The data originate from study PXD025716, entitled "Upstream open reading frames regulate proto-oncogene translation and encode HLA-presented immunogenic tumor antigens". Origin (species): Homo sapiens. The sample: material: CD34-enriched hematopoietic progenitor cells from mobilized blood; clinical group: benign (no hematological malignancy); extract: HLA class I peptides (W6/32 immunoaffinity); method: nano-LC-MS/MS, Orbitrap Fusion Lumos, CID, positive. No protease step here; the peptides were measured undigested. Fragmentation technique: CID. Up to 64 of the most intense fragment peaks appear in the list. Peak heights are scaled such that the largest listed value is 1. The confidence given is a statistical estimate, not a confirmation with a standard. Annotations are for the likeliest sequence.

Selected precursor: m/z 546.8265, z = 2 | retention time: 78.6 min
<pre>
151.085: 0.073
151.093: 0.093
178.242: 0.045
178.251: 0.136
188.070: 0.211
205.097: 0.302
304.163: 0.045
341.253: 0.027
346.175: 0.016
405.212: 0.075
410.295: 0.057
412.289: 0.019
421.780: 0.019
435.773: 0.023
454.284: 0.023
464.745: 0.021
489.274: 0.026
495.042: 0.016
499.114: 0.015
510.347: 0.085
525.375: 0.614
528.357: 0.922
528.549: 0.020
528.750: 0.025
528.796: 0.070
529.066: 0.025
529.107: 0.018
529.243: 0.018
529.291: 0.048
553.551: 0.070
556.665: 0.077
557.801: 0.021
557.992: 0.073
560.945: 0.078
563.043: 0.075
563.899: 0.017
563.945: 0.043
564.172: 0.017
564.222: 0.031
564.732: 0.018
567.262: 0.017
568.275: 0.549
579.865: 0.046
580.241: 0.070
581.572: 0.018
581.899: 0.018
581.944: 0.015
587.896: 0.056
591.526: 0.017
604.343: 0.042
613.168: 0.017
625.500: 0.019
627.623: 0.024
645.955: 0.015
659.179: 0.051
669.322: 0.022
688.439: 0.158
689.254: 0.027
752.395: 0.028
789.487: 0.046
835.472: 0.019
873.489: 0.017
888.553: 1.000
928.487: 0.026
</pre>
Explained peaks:
ion	m/z
y1	205.097
y2	304.163
y3	405.212
y4	568.275
y6	752.395
b3	341.253
b4	412.289
b5	525.375
b6	688.439
b7	789.487
b8	888.553
b8-H2O++	435.773
Shortlist:
* KLVALYTVW - secure
Mods: none
Formula: C55H85N11O12
Calculated monoisotopic mass: 1091.6379 Da
Share of listed intensity explained: 49%
Bonds covered: 6 of 8
From protein: Piezo-type mechanosensitive ion channel component 1 (PIEZO1, Q92508)
Location: 816-824
Species: Homo sapiens
Observed mass: 1091.638 Da
Residues whose order the peaks leave open: K1-V3